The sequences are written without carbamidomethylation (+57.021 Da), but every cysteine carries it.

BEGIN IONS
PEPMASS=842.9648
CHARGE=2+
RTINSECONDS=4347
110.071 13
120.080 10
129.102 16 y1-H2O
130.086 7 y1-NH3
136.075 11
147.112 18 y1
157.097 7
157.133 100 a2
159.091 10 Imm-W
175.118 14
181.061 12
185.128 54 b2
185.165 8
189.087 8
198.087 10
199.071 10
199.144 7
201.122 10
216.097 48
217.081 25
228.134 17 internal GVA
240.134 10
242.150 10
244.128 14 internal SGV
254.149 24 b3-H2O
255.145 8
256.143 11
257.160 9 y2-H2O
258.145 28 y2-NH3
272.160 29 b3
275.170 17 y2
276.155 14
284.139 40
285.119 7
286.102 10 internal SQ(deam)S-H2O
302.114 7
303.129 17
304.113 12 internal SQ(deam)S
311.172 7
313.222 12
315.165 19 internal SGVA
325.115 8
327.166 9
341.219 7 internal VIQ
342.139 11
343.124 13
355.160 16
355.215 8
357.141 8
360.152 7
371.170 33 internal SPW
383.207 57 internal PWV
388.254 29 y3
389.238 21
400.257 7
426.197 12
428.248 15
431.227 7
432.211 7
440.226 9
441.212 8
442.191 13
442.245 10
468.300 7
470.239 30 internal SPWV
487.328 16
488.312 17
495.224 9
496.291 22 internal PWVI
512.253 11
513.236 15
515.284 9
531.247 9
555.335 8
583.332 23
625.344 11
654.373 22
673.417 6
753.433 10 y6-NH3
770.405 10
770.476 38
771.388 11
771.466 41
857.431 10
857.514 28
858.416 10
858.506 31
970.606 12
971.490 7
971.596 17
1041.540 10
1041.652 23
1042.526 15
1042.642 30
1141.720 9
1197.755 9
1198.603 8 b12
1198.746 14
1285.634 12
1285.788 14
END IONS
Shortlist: {"AISQ(deam)SGVALSPWVIQK": "85%"}
Calculated mass: 1683.9196 Da
Mass error: -2.7 ppm
Bonds covered: 6 of 15
Order taken from the database: A1-I2, Q4-W12

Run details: The biological material was derived from Homo sapiens. Conditions of this sample: clinical group: histologically normal; time: adult; material: pancreas; extract: SDS-PAGE gel protein fractionation; method: gel fractionation, LTQ Orbitrap Elite; fraction: 08. The peptides result from digestion with trypsin. The fragments were produced by HCD.